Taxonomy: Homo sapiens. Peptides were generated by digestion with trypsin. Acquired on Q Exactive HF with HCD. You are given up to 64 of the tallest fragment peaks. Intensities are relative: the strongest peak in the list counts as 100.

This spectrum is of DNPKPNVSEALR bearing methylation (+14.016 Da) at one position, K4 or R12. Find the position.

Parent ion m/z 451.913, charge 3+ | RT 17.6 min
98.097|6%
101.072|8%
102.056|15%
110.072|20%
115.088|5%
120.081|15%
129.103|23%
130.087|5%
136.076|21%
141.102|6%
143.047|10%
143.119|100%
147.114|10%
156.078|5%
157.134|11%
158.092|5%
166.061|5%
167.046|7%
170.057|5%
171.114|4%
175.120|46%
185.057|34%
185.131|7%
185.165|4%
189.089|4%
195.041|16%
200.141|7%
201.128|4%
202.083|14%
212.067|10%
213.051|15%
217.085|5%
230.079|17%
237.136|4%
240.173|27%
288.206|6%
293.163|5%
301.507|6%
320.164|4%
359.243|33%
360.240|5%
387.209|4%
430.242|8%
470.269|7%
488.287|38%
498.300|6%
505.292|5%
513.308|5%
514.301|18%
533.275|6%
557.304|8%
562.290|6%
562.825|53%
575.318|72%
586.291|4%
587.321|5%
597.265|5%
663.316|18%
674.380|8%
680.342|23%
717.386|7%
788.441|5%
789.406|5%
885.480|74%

K4 is the modified position, so the peptide reads DNPK(me)PNVSEALR. Agreement with y1+ at 175.120, y5+ at 575.318 and y8+ at 885.480 is found for K4 but not for R12.

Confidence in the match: 0.90
Annotation: imm(E) at 102.056, int. AL-CO at 157.134, y1-NH3+ at 158.092, y1+ at 175.120, int. AL at 185.131, int. SE-CO at 189.089, a2+ at 202.083, b2-H2O+ at 212.067, b2-NH3+ at 213.051, int. SE at 217.085, b2+ at 230.079, int. PK(me) at 240.173, y2+ at 288.206, y3+ at 359.243, y4-H2O+ at 470.269, y4+ at 488.287, y9-H2O++ at 505.292, y9++ at 514.301, y5-H2O+ at 557.304, y10++ at 562.825, y5+ at 575.318, b6-NH3+ at 663.316, y6+ at 674.380, b6+ at 680.342, y7+ at 788.441, y8+ at 885.480